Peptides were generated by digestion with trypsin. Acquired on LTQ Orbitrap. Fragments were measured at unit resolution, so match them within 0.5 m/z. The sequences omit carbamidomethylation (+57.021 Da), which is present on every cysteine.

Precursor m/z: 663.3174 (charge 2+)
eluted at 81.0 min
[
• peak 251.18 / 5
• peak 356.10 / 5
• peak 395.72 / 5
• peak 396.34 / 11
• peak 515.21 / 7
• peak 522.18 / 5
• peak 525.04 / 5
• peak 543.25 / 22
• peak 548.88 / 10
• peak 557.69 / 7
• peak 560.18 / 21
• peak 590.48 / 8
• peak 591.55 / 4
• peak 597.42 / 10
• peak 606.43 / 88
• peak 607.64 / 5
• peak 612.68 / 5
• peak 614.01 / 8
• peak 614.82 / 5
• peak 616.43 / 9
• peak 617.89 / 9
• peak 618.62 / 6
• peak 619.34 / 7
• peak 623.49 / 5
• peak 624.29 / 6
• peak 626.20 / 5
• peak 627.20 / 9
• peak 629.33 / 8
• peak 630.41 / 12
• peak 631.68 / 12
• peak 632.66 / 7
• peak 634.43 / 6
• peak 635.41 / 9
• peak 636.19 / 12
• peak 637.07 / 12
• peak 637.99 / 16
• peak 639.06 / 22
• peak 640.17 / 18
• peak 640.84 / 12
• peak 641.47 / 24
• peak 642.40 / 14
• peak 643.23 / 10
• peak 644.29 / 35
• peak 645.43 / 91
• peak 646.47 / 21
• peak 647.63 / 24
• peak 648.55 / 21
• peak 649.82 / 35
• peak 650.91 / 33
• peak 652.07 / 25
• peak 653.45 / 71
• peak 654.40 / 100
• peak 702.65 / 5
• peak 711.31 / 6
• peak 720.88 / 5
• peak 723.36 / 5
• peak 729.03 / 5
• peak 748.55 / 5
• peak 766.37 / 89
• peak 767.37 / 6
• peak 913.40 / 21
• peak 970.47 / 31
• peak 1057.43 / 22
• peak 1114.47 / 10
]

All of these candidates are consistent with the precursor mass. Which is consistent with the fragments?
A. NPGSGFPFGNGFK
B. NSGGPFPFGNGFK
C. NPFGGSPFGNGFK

A (NPGSGFPFGNGFK).

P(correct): 0.99
Annotated peaks: b3-H2O (251.18), b4 (356.10), y5 (522.18), b6-NH3 (543.25), y11-H2O^2 (548.88), y11^2 (557.69), b6 (560.18), y12-H2O^2 (597.42), y12^2 (606.43), a7 (629.33), precursor-H2O^2 (654.40), y7 (766.37), y7 13C (767.37), y8 (913.40), y9 (970.47), y10 (1057.43), y11 (1114.47)